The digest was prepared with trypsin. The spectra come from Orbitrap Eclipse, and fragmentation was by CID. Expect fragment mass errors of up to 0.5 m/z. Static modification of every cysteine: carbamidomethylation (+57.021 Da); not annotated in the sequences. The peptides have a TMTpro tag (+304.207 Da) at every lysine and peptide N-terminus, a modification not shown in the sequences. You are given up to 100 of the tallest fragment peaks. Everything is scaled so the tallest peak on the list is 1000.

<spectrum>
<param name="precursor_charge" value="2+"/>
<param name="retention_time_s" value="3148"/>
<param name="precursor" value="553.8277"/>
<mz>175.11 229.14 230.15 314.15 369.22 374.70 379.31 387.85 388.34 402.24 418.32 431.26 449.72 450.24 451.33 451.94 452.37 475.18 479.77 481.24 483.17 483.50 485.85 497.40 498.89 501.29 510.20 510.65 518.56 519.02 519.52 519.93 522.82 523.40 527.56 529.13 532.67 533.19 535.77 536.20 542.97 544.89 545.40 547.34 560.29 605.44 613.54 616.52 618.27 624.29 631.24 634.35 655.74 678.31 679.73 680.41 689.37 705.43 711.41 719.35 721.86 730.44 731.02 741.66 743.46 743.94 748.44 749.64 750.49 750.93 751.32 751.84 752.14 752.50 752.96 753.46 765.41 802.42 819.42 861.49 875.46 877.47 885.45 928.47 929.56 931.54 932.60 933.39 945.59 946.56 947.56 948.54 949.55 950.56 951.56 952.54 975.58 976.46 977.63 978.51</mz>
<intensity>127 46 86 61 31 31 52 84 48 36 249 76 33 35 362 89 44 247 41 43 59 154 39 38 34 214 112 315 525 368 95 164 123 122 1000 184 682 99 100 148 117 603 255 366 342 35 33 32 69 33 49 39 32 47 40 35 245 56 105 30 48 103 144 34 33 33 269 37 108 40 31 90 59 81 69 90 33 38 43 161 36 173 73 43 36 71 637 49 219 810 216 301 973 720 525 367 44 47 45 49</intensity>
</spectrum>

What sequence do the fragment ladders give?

Precursor m/z 553.8277 at 2+ works out to 1105.641 Da neutral mass.

The y series is read from the C-terminus and starts from water plus a proton (19.018):
y1 175.11: +156.09 = R
y? 560.29: +385.18 = a gap that this step does not resolve
y? 689.37: +129.08 = E
From: last y ion; to: whole peptide (MH+); difference: 417.28 = L/I with the terminal +304.21

Start at 1.007 (a proton) and follow the b series from the N-terminus:
b1 418.32: +417.31 = L/I with the terminal +304.21
b2 547.34: +129.02 = E
b3 634.35: +87.01 = S
b4 748.44: +114.09 = N
b5 861.49: +113.05 = L/I
b6 932.60: +71.11 = A
End of the b ladder to MH+ - H2O: 156.04 = R

The match is the peptide LESNLAR. Its calculated mass is 1105.642 Da. The ladders do not distinguish L from I.

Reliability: 95%
Matched peaks: 175.11 -> y1; 560.29 -> y5; 689.37 -> y6; 418.32 -> b1; 547.34 -> b2; 634.35 -> b3; 748.44 -> b4; 861.49 -> b5; 932.60 -> b6; 229.14 -> y2-NH3; 730.44 -> b4-H2O; 544.89 -> parent-H2O++